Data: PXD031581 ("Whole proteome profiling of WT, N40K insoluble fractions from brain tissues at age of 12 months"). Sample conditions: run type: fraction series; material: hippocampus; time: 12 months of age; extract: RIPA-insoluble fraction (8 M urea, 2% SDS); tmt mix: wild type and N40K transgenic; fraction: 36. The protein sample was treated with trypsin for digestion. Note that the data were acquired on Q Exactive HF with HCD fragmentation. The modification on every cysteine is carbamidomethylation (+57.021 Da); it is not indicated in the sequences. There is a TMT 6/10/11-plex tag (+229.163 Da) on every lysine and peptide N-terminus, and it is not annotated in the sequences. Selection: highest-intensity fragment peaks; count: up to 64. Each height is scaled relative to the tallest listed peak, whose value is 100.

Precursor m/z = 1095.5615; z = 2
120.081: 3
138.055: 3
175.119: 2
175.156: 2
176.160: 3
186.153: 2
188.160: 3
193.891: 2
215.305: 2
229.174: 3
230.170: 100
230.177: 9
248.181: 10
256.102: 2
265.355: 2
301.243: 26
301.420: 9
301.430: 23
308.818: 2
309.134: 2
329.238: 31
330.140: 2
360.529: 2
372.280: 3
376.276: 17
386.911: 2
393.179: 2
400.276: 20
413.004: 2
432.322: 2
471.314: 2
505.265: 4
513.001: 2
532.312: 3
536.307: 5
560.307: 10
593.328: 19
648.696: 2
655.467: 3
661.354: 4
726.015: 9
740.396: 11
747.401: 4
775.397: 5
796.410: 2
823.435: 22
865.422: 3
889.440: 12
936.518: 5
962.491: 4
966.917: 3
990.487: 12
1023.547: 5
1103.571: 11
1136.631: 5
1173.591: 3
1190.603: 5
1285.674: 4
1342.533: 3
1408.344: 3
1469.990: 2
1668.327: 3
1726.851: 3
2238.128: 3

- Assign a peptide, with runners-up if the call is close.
  VACTNNTLSLM[Oxidation]FGCK 99%

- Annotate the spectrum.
  - imm(F), 120.08
- intact tag, 230.17
- a1, 301.24
- b1, 329.24
- internal-TNN, 330.14
- a2, 372.28
- y1, 376.28
- b2, 400.28
- a3, 532.31
- y2, 536.31
- b3, 560.31
- y3, 593.33
- b4, 661.35
- y4, 740.40
- a5, 747.40
- b5, 775.40
- y5-64, 823.44
- b6, 889.44
- y6-64, 936.52
- a7, 962.49
- b7, 990.49
- y7-64, 1023.55
- b8, 1103.57
- y8-64, 1136.63
- b9, 1190.60
- b10-18, 1285.67
- y13-64, 1726.85

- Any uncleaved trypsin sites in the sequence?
  Missed sites: 0.

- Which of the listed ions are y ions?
  y1, y2, y3 and y4.

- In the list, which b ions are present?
  b1, b2, b3, b4, b5, b6, b7, b8 and b9.